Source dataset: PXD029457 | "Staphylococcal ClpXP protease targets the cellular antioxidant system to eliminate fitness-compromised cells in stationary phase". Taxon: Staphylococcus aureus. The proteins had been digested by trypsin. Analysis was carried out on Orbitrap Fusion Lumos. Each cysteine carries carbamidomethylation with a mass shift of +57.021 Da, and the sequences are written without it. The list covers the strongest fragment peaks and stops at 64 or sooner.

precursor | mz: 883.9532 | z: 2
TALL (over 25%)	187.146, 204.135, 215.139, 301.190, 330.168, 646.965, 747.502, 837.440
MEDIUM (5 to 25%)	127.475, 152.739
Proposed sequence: TLDVESTALGFAGGFPGK (confidence 90%)
Chemical formula: C80H123N19O26
Cleavages seen: 5 of 17
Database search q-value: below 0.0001
Residues the ladder does not order: T1-L2, V4-L9, G10-F15, G17-K18
Peak identities:
a2 187.146
y2 204.135
b2 215.139
y3 301.190
b3 330.168
y9 837.440